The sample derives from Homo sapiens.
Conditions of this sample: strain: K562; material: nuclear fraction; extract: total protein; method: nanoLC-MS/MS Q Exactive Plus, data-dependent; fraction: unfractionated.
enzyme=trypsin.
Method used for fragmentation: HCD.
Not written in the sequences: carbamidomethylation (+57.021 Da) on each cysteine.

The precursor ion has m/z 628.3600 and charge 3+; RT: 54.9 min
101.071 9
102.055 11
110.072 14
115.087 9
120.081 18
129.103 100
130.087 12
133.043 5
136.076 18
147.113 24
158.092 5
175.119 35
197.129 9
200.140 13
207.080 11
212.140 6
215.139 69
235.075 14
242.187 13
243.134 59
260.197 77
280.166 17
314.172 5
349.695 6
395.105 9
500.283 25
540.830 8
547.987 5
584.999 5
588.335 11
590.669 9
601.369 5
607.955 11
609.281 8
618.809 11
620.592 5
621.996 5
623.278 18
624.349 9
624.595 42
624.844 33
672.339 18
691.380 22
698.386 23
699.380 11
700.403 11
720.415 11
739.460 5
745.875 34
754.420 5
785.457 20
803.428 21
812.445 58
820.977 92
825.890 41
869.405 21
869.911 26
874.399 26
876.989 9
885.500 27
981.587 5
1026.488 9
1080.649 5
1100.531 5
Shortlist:
#1 LEAGLNRVKVSQAAADLK - 0.99
Molecular formula: C81H143N25O26
Mass error: -2.9 ppm
Share of listed intensity explained: 54%
Backbone bonds with an ion: 10 of 17
Protein: Guanine nucleotide-binding protein G(I)/G(S)/G(O) subunit gamma-5 (GNG5, P63218)
Precursor neutral mass: 1882.058 Da
Order not fixed by the main ion series: G4-L5, N6-R7, V8-K9, S11-Q12, A13-D16
Fragment matches:
129.103	y(1)-H2O
820.977	y(16)²⁺
260.197	y(2)
215.139	a(2)
243.134	b(2)
812.445	b(16)²⁺
885.500	y(17)²⁺
147.113	y(1)
698.386	y(7)-H2O
803.428	y(8)
785.457	y(15)²⁺
242.187	y(2)-H2O
130.087	y(1)-NH3
102.055	imm E
588.335	y(6)
700.403	y(13)²⁺
876.989	y(17)-NH3²⁺
101.071	imm Q
590.669	y(17)³⁺
540.830	b(10)²⁺
349.695	y(7)-H2O²⁺
1080.649	b(10)
314.172	b(3)
754.420	b(7)
981.587	b(9)